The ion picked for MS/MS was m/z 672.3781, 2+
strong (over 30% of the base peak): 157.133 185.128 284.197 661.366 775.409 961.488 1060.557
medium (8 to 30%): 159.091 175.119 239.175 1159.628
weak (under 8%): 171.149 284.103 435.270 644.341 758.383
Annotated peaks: 175.119 is y1 | 435.270 is y3 | 661.366 is y5 | 775.409 is y6 | 961.488 is y7 | 1060.557 is y8 | 1159.628 is y9 | 185.128 is b2 | 284.197 is b3 | 644.341 is y5-NH3 | 758.383 is y6-NH3 | 157.133 is a2 | 159.091 is imm. W
Candidates, best first:
  ALVVWNPEFLR (99%)
Monoisotopic mass: 1342.7398 Da | Matched intensity: 96% | Cleavages seen: 7 of 10 | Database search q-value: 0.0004 | Neutral mass: 1342.742 Da

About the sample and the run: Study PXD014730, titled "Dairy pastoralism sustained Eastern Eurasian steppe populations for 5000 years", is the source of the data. For digestion, trypsin was used. Mass spectrometer used: Q Exactive.